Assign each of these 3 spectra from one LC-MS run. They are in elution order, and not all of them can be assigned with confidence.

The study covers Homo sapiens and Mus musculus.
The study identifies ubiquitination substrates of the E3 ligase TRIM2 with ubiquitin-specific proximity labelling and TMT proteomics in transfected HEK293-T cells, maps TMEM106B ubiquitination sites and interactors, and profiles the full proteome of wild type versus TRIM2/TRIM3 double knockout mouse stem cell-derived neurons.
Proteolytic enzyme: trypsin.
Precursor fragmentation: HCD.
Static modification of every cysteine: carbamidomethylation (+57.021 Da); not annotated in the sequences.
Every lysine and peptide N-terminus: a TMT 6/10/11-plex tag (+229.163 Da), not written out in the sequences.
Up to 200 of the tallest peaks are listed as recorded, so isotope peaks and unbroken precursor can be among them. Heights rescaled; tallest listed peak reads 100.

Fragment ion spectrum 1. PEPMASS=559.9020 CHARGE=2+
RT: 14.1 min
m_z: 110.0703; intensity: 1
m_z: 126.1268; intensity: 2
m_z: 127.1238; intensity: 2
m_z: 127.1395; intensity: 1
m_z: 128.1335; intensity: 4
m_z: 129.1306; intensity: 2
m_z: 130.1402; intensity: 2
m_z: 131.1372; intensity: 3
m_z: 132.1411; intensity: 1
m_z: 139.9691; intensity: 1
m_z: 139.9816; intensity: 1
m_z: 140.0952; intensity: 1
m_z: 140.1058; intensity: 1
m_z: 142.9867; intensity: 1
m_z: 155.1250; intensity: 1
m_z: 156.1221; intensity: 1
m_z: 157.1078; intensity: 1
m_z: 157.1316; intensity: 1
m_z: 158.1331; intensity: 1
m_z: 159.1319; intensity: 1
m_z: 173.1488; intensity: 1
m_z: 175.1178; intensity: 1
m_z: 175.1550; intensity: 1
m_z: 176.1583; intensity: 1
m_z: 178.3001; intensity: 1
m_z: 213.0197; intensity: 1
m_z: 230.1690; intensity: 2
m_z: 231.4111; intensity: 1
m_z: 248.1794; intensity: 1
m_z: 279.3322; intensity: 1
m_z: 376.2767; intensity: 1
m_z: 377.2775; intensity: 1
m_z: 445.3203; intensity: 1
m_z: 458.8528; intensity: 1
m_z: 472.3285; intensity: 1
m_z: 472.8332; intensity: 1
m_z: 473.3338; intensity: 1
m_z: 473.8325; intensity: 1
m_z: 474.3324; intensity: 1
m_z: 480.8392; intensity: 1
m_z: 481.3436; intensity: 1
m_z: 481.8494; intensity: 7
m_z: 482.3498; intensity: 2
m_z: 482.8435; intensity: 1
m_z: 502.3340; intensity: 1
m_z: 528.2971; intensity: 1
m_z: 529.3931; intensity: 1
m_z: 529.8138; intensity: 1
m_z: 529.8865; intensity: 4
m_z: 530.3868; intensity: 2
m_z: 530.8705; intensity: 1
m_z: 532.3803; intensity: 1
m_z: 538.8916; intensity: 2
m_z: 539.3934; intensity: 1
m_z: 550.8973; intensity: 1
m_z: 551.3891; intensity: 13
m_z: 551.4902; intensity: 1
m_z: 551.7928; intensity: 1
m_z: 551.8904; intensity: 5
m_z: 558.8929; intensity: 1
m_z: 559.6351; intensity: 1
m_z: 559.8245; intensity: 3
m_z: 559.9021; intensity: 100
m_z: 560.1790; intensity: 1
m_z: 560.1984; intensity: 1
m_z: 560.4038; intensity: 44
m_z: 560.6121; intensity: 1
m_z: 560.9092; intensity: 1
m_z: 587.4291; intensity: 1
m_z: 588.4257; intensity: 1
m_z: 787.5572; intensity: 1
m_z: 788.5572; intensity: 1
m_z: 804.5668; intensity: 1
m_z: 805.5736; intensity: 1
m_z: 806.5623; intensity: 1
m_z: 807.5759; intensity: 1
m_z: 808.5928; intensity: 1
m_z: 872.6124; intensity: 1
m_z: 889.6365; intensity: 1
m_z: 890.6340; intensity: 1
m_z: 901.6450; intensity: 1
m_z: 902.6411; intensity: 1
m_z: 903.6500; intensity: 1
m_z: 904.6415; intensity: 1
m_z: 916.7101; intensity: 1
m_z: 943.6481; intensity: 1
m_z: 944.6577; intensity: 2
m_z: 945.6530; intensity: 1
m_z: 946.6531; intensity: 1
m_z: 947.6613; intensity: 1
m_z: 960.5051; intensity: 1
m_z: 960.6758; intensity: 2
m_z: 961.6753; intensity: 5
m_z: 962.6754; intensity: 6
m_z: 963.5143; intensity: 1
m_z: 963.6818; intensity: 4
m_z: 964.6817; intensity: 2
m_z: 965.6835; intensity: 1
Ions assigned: -
Leading candidate: no peptide assigned

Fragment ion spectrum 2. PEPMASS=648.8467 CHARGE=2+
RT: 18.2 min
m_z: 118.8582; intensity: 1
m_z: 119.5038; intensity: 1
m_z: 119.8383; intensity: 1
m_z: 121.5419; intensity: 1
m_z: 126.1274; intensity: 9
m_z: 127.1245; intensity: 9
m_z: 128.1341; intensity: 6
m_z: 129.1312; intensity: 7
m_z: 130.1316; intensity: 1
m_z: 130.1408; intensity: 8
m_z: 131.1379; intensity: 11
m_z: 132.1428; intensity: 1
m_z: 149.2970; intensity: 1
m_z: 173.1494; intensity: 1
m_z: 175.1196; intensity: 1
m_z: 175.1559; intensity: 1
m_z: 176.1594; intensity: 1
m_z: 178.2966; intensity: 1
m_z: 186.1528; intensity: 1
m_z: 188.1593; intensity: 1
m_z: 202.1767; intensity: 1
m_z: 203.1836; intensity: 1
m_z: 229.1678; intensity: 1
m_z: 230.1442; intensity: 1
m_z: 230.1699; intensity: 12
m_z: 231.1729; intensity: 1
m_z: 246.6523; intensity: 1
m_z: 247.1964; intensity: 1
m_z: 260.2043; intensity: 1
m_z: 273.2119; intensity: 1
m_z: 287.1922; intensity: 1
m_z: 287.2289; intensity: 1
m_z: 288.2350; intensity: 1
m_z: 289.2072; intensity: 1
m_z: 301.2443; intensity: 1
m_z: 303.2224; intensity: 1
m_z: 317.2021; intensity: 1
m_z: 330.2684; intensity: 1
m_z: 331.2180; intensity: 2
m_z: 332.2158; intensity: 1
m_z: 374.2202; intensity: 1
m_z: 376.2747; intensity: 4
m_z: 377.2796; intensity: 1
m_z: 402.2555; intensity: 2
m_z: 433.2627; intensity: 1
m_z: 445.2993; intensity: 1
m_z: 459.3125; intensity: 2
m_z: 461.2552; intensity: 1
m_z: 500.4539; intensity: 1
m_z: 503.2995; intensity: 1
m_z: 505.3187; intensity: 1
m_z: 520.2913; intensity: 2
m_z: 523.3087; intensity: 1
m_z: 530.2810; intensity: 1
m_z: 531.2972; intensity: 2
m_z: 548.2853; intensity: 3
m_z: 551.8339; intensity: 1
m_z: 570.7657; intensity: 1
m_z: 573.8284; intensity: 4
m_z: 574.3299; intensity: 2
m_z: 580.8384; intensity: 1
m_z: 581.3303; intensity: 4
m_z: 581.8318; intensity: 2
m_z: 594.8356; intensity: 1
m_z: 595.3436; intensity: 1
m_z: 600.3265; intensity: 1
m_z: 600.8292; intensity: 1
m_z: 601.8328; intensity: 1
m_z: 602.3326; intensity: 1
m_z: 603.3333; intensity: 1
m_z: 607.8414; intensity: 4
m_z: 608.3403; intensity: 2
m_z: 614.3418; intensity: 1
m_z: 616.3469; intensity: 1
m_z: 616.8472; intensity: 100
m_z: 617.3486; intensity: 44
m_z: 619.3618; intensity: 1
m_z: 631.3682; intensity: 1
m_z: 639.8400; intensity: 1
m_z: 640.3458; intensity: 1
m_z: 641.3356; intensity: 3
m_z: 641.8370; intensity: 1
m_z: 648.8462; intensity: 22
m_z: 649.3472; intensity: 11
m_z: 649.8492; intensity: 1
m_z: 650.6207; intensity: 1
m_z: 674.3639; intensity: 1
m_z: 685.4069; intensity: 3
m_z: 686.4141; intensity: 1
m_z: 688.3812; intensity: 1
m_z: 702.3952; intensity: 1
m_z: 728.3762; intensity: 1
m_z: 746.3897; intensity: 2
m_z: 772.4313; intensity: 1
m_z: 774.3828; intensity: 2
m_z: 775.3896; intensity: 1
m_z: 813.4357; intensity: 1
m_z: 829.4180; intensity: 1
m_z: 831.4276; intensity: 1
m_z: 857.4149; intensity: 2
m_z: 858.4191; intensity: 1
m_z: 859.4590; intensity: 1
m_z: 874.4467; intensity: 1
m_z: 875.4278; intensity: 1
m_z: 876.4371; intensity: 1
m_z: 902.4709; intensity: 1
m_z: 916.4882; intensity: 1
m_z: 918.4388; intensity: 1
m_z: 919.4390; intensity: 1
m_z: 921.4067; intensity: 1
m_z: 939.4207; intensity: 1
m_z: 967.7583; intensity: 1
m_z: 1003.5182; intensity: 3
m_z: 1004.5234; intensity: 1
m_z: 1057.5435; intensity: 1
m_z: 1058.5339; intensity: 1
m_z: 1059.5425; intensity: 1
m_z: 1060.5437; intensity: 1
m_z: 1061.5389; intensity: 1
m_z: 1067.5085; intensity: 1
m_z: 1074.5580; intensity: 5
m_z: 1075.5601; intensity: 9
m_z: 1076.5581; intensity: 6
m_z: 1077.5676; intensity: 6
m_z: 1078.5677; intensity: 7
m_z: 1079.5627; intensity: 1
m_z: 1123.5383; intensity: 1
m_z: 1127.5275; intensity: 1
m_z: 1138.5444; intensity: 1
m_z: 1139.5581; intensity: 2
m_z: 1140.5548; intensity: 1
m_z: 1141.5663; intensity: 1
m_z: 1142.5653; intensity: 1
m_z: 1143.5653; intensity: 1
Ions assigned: y1 +K = 376.2747, y2 +M[Oxidation] = 523.3087, b1 +S = 317.2021, b2 +G = 374.2202, b3 +S = 461.2552, b4 +S = 548.2853, b6 +PE = 774.3828, y2-CH4SO = 459.3125, y4-CH4SO = 685.4069, y7-CH4SO = 916.4882, b4-H2O = 530.2810, b7-CH4SO = 857.4149, a1 = 289.2072, a3 = 433.2627, a4 = 520.2913, a6 = 746.3897, parent-CH4SO++ = 616.8472, parent-H2O++ = 639.8400, parent++ = 648.8462, whole tag = 230.1699, tag reporter = 126.1274, tag reporter = 127.1245, tag reporter = 128.1341, tag reporter = 129.1312, tag reporter = 130.1316, tag reporter = 130.1408, tag reporter = 131.1379, tag reporter M+1 = 132.1428, whole tag M+1 = 231.1729, y1 M+1 = 377.2796, parent-CH4SO++ M+1 = 617.3486, parent-H2O++ M+1 = 640.3458, parent++ M+1 = 649.3472, parent++ M+2 = 649.8492, y4-CH4SO M+1 = 686.4141, b6 M+1 = 775.3896, b7-CH4SO M+1 = 858.4191
Leading candidate: SGSSPEM[Oxidation]K (80%)

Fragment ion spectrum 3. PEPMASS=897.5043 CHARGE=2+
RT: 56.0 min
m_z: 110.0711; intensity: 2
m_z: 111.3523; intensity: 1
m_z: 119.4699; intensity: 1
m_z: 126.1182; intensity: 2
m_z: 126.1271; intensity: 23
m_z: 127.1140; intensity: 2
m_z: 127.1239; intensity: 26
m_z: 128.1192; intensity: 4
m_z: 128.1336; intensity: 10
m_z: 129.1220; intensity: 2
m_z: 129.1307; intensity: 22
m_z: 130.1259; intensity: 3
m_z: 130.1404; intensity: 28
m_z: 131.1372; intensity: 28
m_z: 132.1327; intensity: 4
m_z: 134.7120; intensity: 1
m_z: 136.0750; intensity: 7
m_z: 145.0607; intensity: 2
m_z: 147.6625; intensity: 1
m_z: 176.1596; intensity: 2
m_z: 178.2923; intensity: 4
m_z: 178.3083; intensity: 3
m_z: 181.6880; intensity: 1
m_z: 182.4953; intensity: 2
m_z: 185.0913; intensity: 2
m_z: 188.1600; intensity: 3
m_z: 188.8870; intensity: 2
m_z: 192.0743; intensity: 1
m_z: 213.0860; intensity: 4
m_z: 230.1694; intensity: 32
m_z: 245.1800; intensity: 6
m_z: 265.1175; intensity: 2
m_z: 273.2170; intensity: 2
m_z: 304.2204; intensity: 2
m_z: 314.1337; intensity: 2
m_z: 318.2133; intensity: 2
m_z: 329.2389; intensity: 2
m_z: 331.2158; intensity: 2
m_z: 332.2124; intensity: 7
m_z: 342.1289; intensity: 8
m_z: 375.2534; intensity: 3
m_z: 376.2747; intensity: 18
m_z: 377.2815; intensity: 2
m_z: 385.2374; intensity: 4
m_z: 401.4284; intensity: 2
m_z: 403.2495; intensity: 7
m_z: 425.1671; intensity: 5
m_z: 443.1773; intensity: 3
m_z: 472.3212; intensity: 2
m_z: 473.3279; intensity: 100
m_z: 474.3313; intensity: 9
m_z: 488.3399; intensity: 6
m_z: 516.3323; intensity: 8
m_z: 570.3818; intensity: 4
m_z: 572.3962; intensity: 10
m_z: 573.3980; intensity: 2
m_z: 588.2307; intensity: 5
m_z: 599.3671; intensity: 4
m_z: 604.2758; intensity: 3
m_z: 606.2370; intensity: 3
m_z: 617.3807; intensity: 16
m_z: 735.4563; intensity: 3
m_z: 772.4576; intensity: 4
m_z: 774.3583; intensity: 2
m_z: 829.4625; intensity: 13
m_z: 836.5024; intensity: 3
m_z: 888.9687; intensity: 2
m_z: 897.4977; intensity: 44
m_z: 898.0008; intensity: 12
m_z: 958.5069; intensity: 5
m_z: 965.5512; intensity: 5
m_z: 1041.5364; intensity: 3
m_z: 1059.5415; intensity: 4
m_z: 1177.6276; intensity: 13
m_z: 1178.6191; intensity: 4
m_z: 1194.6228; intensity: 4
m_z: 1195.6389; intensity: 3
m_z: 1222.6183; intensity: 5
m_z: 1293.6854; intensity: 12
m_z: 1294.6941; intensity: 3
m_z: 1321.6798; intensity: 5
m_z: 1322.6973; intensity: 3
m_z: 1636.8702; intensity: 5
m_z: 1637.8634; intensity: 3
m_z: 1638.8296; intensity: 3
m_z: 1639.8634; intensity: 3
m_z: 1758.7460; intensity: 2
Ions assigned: -
Leading candidate: none found